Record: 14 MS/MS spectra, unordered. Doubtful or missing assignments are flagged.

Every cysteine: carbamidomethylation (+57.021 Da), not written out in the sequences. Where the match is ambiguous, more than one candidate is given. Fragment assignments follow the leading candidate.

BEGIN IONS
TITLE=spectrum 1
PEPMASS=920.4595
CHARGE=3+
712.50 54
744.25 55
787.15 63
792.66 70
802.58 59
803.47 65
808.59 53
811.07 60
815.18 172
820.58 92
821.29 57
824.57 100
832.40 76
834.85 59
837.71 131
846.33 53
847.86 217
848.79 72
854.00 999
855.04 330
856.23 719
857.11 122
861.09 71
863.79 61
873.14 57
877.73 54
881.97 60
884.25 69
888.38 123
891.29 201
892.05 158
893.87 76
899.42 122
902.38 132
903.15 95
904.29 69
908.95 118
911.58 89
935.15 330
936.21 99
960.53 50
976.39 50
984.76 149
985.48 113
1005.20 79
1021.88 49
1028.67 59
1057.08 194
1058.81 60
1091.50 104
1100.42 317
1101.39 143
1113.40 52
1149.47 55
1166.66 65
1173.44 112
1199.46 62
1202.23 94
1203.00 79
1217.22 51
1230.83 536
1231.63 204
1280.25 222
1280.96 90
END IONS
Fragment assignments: {"y7": 803.47, "y17 2+": 856.23, "y19 2+": 935.15, "y20 2+": 984.76, "y23 2+": 1100.42, "y24 2+": 1173.44, "y25 2+": 1202.23, "y26 2+": 1230.83, "y27 2+": 1280.25, "b11-H2O": 960.53, "b10 or y18 2+": 891.29}
Proposed sequence: TVVGGM(+15.99)SGSVSAPGGFLQGGGHSPLSPFR 90%
Chemical formula: C120H187N35O38S | Calculated monoisotopic mass: 2758.3497 Da | Precursor mass error: +2.5 ppm | Cleavages seen: 9 of 28 | Residues whose order the peaks leave open: T1-V2, S7-S9, S11-A12, P13-H22, S23-R29

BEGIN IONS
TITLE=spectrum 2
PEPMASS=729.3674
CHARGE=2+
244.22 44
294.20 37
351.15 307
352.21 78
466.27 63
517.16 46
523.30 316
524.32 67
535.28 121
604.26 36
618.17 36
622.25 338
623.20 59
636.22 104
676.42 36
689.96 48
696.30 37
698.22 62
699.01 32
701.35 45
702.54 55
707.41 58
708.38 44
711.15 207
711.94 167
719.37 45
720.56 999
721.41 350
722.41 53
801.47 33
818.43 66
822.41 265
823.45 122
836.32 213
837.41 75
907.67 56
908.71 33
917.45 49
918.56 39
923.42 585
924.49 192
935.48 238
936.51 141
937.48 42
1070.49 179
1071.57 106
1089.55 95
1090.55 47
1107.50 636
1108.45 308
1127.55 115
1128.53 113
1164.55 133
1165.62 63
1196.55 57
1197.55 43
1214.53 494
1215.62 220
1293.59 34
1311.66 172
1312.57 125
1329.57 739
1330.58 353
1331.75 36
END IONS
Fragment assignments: {"y2": 294.20, "y3": 351.15, "y4": 466.27, "y5": 523.30, "y6": 622.25, "y8": 822.41, "y9": 923.42, "y10": 1070.49, "y11": 1127.55, "y12": 1214.53, "y13": 1329.57, "b2": 244.22, "b5": 535.28, "b6": 636.22, "b8": 836.32, "b9": 935.48, "b11": 1107.50, "b12": 1164.55, "b13": 1311.66, "y6-H2O": 604.26, "y12-H2O": 1196.55, "b5-H2O": 517.16, "b6-H2O": 618.17, "b7-H2O": 719.37, "b8-H2O": 818.43, "b9-H2O": 917.45, "b11-H2O": 1089.55, "b13-H2O": 1293.59, "precursor-H2O 2+": 720.56, "y3 isotope": 352.21, "y5 isotope": 524.32, "y6 isotope": 623.20, "y8 isotope": 823.45, "b8 isotope": 837.41, "y9 isotope": 924.49, "b9 isotope": 936.51, "y10 isotope": 1071.57, "b11 isotope": 1108.45, "b12 isotope": 1165.62, "y12 isotope": 1215.62, "y13 isotope": 1330.58}
Proposed sequence: KDSGFTTVVGDGFK 99%
Chemical formula: C65H100N16O22 | Calculated monoisotopic mass: 1456.7198 Da | Precursor mass error: +0.3 ppm | Cleavages seen: 12 of 13 | Residues whose order the peaks leave open: T7-V8

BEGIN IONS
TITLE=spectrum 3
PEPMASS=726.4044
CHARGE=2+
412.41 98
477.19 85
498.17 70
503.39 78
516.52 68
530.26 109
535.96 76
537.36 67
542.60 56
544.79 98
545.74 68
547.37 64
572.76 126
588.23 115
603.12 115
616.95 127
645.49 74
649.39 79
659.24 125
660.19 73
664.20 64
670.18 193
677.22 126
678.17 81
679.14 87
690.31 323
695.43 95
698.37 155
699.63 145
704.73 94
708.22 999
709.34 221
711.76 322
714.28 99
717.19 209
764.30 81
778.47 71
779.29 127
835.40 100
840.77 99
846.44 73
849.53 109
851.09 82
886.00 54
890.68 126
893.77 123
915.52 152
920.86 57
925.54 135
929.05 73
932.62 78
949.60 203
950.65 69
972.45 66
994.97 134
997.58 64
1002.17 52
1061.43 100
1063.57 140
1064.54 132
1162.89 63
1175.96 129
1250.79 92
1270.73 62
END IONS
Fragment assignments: {"y5": 537.36, "y8": 778.47, "y9": 835.40, "y11": 949.60, "b4": 503.39, "b10": 915.52, "b11": 972.45, "y11-NH3": 932.62, "y14-H2O": 1270.73, "y11 isotope": 950.65}
Proposed sequence: YIILGGGVAAGYAAR 90%
Chemical formula: C67H106N18O18 | Calculated monoisotopic mass: 1450.7932 Da | Precursor mass error: +0.7 ppm | Cleavages seen: 5 of 14 | Residues whose order the peaks leave open: Y1-L4, V8-A10, Y12-R15

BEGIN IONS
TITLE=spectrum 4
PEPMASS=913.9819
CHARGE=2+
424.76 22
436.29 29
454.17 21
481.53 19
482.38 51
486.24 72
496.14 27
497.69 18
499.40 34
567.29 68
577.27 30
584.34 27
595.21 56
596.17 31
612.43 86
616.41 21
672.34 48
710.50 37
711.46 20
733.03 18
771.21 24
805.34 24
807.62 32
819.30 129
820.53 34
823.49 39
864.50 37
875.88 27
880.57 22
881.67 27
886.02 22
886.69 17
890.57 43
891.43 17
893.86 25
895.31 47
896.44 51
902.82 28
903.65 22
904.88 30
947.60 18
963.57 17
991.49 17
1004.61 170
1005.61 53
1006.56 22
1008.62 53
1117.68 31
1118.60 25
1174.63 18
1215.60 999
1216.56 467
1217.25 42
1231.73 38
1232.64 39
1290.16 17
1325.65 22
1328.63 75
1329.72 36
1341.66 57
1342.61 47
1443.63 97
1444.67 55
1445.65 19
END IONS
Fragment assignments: {"y4": 486.24, "y6": 672.34, "y7": 819.30, "y8": 890.57, "y11": 1215.60, "y12": 1328.63, "y13": 1443.63, "y16 2+": 864.50, "b5": 499.40, "b6": 612.43, "b10": 1008.62, "b13": 1341.66, "b5-NH3": 482.38, "b6-NH3": 595.21, "b8-NH3": 805.34, "a6": 584.34, "y8 isotope": 891.43, "y11 isotope": 1216.56, "y12 isotope": 1329.72, "b13 isotope": 1342.61, "y13 isotope": 1444.67}
Proposed sequence: VNGIDIPLDAFGEPLEK 99%
Chemical formula: C83H131N19O27 | Calculated monoisotopic mass: 1825.9462 Da | Precursor mass error: +1.7 ppm | Cleavages seen: 8 of 16 | Residues whose order the peaks leave open: N2-I4, P7-D9, G12-E13, P14-K17

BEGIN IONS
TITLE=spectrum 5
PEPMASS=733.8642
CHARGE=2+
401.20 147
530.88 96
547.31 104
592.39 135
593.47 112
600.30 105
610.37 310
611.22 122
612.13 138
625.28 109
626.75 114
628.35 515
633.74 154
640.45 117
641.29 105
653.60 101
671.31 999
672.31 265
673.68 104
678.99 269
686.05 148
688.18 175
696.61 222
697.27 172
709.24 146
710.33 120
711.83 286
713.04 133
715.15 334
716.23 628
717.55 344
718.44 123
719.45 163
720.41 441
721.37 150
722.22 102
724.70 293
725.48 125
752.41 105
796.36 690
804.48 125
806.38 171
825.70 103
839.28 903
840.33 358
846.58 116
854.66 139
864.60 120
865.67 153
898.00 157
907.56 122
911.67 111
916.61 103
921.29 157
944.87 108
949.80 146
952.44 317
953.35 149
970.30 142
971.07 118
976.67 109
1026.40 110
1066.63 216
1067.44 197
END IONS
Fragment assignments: {"y6": 671.31, "y8": 839.28, "y9": 952.44, "y10": 1066.63, "b4": 401.20, "b6": 628.35, "b8": 796.36, "b6-H2O": 610.37, "a6": 600.30, "b6-H2O isotope": 611.22, "y6 isotope": 672.31, "y8 isotope": 840.33, "y9 isotope": 953.35}
Proposed sequence: STVINLPAPSYTM(+15.99)G 90%
Chemical formula: C64H103N15O22S | Calculated monoisotopic mass: 1465.7123 Da | Precursor mass error: +1.1 ppm | Cleavages seen: 4 of 13 | Residues whose order the peaks leave open: S1-I4, P7-A8, P9-G14

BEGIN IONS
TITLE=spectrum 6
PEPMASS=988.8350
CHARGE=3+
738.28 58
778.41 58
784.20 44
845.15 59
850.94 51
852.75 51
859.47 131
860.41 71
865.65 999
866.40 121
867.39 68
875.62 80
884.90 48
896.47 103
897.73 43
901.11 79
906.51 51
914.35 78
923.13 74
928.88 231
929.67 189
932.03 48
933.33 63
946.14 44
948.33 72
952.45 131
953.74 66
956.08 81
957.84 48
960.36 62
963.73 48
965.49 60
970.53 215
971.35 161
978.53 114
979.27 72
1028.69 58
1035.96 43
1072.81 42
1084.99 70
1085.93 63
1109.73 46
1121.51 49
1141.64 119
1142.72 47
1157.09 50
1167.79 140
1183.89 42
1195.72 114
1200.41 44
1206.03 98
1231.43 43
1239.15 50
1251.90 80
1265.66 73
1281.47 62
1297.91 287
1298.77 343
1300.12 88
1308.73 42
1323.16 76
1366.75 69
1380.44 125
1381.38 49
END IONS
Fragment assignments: {"y19 2+": 928.88, "y20 2+": 978.53, "y23 2+": 1141.64, "y25 2+": 1206.03, "y27 2+": 1297.91, "y27 3+": 865.65, "b19-H2O 2+ or y27-H2O 3+": 859.47}
Proposed sequence: EAGIPSGALNVVPGFGPTAGAAVASHM(+15.99)DINK 90%
Chemical formula: C129H206N36O42S | Calculated monoisotopic mass: 2963.4811 Da | Precursor mass error: +0.7 ppm | Cleavages seen: 5 of 30 | Residues whose order the peaks leave open: E1-I4, P5-S6, G7-A8, L9-V11, P13-K31

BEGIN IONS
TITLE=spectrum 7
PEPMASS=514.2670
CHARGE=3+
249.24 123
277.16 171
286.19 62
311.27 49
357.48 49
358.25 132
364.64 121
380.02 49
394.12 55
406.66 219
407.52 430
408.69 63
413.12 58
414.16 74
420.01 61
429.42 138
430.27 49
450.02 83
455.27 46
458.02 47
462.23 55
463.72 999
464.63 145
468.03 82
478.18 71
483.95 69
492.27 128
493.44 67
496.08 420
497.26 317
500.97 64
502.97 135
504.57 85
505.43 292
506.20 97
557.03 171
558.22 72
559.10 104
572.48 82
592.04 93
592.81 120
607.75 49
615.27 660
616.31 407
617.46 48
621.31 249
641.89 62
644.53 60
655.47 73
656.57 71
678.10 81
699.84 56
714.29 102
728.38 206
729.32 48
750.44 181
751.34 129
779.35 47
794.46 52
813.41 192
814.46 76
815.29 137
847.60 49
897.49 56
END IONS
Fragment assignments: {"y3": 358.25, "y6": 615.27, "y7": 728.38, "y7 2+": 364.64, "y8 2+": 414.16, "y9 2+": 478.18, "b6": 714.29, "b7": 813.41, "b7 2+": 407.52, "b8 2+": 463.72, "b9 2+": 492.27, "b10 2+": 557.03, "y7 isotope": 729.32, "b7 isotope": 814.46}
Proposed sequence: RGWDAQVLGEAPNK 99%
Chemical formula: C67H105N21O21 | Calculated monoisotopic mass: 1539.7794 Da | Precursor mass error: -0.1 ppm | Cleavages seen: 7 of 13 | Residues whose order the peaks leave open: R1-A5, P12-K14

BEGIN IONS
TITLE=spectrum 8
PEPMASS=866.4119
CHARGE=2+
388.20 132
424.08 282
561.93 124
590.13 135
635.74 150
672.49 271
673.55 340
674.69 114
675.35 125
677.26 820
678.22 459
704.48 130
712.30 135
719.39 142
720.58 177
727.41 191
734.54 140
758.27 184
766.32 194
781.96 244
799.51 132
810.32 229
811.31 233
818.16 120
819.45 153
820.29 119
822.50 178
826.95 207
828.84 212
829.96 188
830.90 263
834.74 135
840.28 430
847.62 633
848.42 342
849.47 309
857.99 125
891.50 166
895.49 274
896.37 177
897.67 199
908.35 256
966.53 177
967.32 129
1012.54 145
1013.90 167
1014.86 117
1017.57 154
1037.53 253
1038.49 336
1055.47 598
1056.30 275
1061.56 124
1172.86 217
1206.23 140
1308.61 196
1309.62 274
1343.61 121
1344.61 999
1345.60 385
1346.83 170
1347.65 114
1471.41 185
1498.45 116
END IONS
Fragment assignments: {"y3": 424.08, "y6": 677.26, "y8": 895.49, "y9": 966.53, "y10": 1037.53, "b7": 766.32, "b9": 908.35, "b10": 1055.47, "b13": 1308.61, "b8-H2O": 819.45, "b10-NH3": 1038.49, "y6 isotope": 678.22, "y8 isotope": 896.37, "b10 isotope": 1056.30}
Proposed sequence: NFQASFAAAM(+15.99)PGVYNK 90%
Chemical formula: C78H114N20O23S | Calculated monoisotopic mass: 1730.8086 Da | Precursor mass error: +0.3 ppm | Cleavages seen: 6 of 15 | Residues whose order the peaks leave open: N1-F6, P11-V13, Y14-K16

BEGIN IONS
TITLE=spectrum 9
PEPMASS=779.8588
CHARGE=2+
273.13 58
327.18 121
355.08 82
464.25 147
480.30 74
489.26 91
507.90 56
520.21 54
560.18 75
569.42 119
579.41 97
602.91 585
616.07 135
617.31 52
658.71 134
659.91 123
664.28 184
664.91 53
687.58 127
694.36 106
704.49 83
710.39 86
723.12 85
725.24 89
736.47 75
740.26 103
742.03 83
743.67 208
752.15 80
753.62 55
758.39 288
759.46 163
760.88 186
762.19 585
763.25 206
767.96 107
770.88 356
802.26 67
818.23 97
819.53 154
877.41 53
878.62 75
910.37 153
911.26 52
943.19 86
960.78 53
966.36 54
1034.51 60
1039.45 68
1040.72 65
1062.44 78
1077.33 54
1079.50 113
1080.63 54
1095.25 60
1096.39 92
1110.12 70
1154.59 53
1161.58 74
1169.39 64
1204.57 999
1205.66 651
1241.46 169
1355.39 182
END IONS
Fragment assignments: {"y4": 464.25, "y6": 664.28, "y8": 910.37, "y9": 1039.45, "y10": 1154.59, "y11": 1241.46, "b5": 520.21, "b9": 966.36, "b12": 1355.39, "b8-H2O": 877.41, "b10-H2O": 1077.33, "precursor-H2O 2+": 770.88, "y8 isotope": 911.26}
Proposed sequence: IGFSDEFVAEMEGK 99%
Chemical formula: C69H103N15O24S | Calculated monoisotopic mass: 1557.7021 Da | Precursor mass error: +0.6 ppm | Cleavages seen: 8 of 13 | Residues whose order the peaks leave open: I1-F3, F7-V8, M11-E12, G13-K14

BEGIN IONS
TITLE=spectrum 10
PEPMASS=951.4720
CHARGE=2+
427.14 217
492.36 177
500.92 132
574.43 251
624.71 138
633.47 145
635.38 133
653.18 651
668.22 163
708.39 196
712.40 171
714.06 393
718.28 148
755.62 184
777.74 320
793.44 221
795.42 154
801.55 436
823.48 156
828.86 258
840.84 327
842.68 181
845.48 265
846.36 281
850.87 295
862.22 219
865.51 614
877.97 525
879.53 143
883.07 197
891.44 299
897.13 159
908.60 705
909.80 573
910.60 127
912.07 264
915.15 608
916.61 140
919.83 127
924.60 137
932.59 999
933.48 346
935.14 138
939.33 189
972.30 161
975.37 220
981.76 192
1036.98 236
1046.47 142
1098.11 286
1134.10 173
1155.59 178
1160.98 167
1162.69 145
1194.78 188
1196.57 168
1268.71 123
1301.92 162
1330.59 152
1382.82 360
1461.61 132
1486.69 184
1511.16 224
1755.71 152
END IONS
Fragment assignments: {"y8": 842.68, "b13": 1486.69, "b16": 1755.71, "y7-NH3": 712.40, "b10-H2O": 1155.59, "b11-H2O": 1268.71}
Proposed sequence: EMMEDVTSHLLAEGVLK 90%
Chemical formula: C81H136N20O28S2 | Calculated monoisotopic mass: 1900.9274 Da | Precursor mass error: +1.1 ppm | Cleavages seen: 3 of 16 | Residues whose order the peaks leave open: E1-H9, L10-E13, G14-L16

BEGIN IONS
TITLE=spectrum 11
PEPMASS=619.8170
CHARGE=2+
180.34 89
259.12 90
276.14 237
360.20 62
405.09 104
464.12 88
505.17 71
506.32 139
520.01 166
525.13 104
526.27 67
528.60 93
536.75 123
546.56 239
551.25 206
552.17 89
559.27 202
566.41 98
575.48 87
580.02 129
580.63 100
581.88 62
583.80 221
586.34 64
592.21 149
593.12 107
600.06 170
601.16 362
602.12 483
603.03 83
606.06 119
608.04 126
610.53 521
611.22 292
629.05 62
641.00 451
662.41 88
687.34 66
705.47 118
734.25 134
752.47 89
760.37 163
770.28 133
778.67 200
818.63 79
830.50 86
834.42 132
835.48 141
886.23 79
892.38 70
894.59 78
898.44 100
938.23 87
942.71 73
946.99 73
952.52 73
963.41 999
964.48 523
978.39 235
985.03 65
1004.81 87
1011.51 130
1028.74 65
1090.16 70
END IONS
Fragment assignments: {"y4": 505.17, "y5": 592.21, "y6": 705.47, "y7": 834.42, "y8": 963.41, "b2": 276.14, "b3": 405.09, "b6": 734.25, "b7": 835.48, "y6-H2O": 687.34, "b2-NH3": 259.12, "a4": 506.32, "precursor-H2O 2+": 610.53}
Proposed sequence: FKEELSTEQK 99%
Chemical formula: C54H87N13O20 | Calculated monoisotopic mass: 1237.6190 Da | Precursor mass error: +0.3 ppm | Cleavages seen: 6 of 9 | Residues whose order the peaks leave open: F1-K2, E8-K10

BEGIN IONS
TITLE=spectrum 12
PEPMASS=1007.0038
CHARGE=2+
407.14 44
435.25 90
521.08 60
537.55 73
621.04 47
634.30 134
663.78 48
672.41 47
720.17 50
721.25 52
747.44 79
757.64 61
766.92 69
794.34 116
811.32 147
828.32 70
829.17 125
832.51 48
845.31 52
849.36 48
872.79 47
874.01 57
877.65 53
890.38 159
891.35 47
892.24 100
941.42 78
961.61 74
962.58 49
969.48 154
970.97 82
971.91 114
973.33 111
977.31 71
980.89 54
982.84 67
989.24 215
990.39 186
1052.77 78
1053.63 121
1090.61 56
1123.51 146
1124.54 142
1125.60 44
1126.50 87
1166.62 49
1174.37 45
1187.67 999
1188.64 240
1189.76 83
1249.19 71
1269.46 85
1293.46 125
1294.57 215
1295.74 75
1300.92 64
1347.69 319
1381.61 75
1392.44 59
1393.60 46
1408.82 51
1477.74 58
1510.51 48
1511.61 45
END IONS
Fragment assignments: {"y7": 832.51, "y10": 1123.51, "y12": 1293.46, "b5": 621.04, "b6": 720.17, "b8": 890.38, "b9": 961.61, "b8 isotope": 891.35, "b9 isotope": 962.58}
Proposed sequence: FCELAVGLAYGEDTQVLK 90%
Chemical formula: C90H141N21O29S | Calculated monoisotopic mass: 2011.9925 Da | Precursor mass error: +0.3 ppm | Cleavages seen: 5 of 17 | Residues whose order the peaks leave open: F1-A5, G7-L8, Y10-G11, E12-K18

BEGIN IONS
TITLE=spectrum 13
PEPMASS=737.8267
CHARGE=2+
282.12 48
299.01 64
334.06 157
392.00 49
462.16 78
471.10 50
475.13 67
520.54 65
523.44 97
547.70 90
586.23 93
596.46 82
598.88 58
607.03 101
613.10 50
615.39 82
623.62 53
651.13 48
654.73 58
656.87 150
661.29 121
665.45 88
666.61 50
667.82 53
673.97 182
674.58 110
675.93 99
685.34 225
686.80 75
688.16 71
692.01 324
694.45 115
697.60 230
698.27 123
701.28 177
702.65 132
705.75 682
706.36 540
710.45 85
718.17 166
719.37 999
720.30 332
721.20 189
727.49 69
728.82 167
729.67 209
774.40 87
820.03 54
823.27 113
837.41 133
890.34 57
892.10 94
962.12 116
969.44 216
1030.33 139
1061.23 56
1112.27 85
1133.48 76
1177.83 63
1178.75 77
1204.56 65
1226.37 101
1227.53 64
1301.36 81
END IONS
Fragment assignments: {"y4": 586.23, "y5": 685.34, "y7": 969.44, "y9": 1226.37, "precursor-H2O 2+": 728.82, "y9 isotope": 1227.53}
Proposed sequence: M(+15.99)TQEFHVYM(+15.99)TR 90%
Chemical formula: C63H95N17O20S2 | Calculated monoisotopic mass: 1473.6381 Da | Precursor mass error: +0.5 ppm | Cleavages seen: 4 of 10 | Residues whose order the peaks leave open: M1-T2, Q3-E4, F5-H6, Y8-R11

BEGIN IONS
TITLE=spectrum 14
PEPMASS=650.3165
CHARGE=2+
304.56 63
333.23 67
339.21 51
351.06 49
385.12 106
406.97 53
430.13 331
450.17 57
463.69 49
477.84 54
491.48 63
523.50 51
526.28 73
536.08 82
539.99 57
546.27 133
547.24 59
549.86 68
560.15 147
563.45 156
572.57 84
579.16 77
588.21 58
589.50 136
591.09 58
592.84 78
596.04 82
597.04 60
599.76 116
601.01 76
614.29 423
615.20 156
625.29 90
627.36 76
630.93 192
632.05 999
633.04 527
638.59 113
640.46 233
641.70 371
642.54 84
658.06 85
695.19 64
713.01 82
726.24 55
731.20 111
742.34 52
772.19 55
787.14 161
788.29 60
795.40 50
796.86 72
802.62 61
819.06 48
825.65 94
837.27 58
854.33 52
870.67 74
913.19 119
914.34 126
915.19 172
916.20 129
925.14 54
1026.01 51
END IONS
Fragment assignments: none made
Proposed sequence: unknown

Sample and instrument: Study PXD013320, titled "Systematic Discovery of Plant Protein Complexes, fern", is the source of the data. Organism(s): Ceratopteris richardii. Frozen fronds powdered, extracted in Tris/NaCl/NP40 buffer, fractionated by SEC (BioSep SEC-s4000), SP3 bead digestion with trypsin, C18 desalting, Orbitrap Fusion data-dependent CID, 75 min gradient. The peptides come from proteins digested with trypsin. Acquired on Orbitrap Fusion. MS2 resolution: low (0.5 m/z tolerance).